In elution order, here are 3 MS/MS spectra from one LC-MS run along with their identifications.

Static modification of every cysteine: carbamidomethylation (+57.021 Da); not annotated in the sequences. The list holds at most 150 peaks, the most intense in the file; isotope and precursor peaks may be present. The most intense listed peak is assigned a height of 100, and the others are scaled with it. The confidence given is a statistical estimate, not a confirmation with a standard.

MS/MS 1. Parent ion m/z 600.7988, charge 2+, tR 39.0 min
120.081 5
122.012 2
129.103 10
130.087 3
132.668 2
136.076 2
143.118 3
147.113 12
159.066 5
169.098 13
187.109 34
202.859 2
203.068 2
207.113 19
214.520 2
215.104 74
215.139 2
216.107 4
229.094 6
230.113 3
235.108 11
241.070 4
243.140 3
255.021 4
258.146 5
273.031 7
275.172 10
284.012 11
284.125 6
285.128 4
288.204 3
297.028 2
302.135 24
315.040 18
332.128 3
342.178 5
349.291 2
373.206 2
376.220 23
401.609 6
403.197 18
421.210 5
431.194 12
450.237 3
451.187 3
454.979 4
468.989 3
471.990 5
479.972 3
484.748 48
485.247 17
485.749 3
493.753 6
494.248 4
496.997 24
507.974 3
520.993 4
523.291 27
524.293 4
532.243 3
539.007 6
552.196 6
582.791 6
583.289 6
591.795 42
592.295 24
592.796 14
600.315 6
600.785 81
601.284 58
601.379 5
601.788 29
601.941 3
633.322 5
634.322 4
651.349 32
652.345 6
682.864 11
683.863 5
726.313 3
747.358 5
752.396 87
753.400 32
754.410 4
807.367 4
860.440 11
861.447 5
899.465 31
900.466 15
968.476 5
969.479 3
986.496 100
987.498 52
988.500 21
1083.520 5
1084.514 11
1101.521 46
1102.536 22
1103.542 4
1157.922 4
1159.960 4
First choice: VDSFTQFTQK
ID confidence: confident, 99%
Modifications: none
Calculated monoisotopic mass: 1199.5823 Da
Annotation:
* 120.08 = F immonium
* 129.10 = y1-18
* 130.09 = y1-17
* 147.11 = y1
* 187.11 = a2
* 203.07 = internal DS
* 207.11 = internal SF-28
* 215.10 = b2
* 216.11 = b2 isotope
* 230.11 = internal TQ
* 235.11 = internal SF
* 258.15 = y2-17
* 275.17 = y2
* 284.13 = b3-18
* 302.14 = b3
* 376.22 = y3
* 431.19 = b4-18
* 450.24 = y7^2+
* 451.19 = internal DSFT
* 484.75 = y8-18^2+
* 485.25 = y8-18^2+ isotope
* 485.75 = y8-18^2+ 2nd isotope
* 493.75 = y8^2+
* 523.29 = y4
* 524.29 = y4 isotope
* 532.24 = b5-18
* 591.80 = parent-18^2+
* 592.30 = parent-18^2+ isotope
* 592.80 = parent-18^2+ 2nd isotope
* 651.35 = y5
* 752.40 = y6
* 753.40 = y6 isotope
* 754.41 = y6 2nd isotope
* 807.37 = b7-18
* 899.47 = y7
* 900.47 = y7 isotope
* 986.50 = y8
* 987.50 = y8 isotope
* 988.50 = y8 2nd isotope
* 1083.52 = y9-18
* 1101.52 = y9

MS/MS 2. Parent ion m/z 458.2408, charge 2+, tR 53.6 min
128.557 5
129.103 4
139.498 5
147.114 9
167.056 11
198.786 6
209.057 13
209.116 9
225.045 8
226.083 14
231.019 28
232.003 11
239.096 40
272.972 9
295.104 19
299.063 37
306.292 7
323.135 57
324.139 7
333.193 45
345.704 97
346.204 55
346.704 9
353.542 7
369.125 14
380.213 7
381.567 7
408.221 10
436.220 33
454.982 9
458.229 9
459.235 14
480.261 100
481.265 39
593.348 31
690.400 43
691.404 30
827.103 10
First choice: (-17.03)-QNPLFWK
ID confidence: confident, 99%
Modifications: cyclisation to pyroglutamate on the N-terminus
Calculated monoisotopic mass: 914.4650 Da
Annotation:
* 129.10 = y1-18
* 147.11 = y1
* 209.06 = b2-17
* 226.08 = b2
* 323.14 = b3
* 324.14 = b3 isotope
* 333.19 = y2
* 345.70 = y5^2+
* 346.20 = y5^2+ isotope
* 346.70 = y5^2+ 2nd isotope
* 436.22 = b4
* 480.26 = y3
* 481.27 = y3 isotope
* 593.35 = y4
* 690.40 = y5
* 691.40 = y5 isotope

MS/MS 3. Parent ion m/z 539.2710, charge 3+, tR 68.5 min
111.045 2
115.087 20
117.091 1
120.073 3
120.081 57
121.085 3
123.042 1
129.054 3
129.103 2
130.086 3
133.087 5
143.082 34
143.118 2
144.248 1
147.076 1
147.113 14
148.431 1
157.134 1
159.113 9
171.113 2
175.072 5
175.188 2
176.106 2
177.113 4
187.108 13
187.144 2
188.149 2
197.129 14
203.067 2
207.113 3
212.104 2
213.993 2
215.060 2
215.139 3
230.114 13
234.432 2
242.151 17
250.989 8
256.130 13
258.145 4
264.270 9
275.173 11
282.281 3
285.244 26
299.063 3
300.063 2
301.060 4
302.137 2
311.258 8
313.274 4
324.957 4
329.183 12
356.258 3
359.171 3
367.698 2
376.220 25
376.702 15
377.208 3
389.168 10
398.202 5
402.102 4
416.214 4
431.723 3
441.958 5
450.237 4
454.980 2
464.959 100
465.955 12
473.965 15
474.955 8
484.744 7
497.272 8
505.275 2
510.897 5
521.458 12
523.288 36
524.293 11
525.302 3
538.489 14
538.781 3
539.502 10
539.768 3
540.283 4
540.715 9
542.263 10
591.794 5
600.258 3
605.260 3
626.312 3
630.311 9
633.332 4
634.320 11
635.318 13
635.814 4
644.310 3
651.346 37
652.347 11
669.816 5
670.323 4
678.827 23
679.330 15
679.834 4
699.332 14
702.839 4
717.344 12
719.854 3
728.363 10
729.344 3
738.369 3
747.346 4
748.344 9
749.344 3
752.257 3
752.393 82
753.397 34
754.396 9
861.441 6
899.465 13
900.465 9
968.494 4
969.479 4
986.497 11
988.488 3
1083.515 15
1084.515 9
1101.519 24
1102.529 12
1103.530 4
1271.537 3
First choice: AAVSSVDSFTQFTQK
ID confidence: confident, 99%
Modifications: none
Calculated monoisotopic mass: 1614.7890 Da
Annotation:
* 115.09 = a2
* 120.08 = F immonium
* 121.09 = F immonium isotope
* 129.10 = y1-18
* 130.09 = y1-17
* 143.08 = b2
* 143.12 = internal AV-28
* 147.08 = internal SS-28
* 147.11 = y1
* 159.11 = internal VS-28
* 171.11 = internal AV
* 175.07 = internal SS
* 187.11 = internal VS
* 203.07 = internal DS
* 212.10 = internal TQ-18
* 230.11 = internal TQ
* 242.15 = b3
* 258.15 = y2-17
* 275.17 = y2
* 302.14 = internal SVD
* 329.18 = b4
* 367.70 = y6-18^2+
* 376.22 = y3
* 376.70 = y6^2+
* 389.17 = internal SSVD
* 398.20 = b5-18
* 416.21 = b5
* 450.24 = y7^2+
* 484.74 = y8-18^2+
* 497.27 = b6-18
* 505.28 = y4-18
* 523.29 = y4
* 524.29 = y4 isotope
* 542.26 = y9-18^2+
* 591.79 = y10-18^2+
* 630.31 = b7
* 633.33 = y5-18
* 634.32 = y5-17
* 644.31 = y11^2+
* 651.35 = y5
* 652.35 = y5 isotope
* 678.83 = y12-18^2+
* 679.33 = y12-18^2+ isotope
* 679.83 = y12-18^2+ 2nd isotope
* 699.33 = b8-18
* 717.34 = b8
* 728.36 = y13-18^2+
* 752.39 = y6
* 753.40 = y6 isotope
* 754.40 = y6 2nd isotope
* 899.47 = y7
* 900.47 = y7 isotope
* 968.49 = y8-18
* 969.48 = y8-17
* 986.50 = y8
* 1083.52 = y9-18
* 1084.52 = y9-18 isotope
* 1101.52 = y9
* 1102.53 = y9 isotope
* 1103.53 = y9 2nd isotope

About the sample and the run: Sampled organism(s): Homo sapiens. Peptides were fragmented with HCD.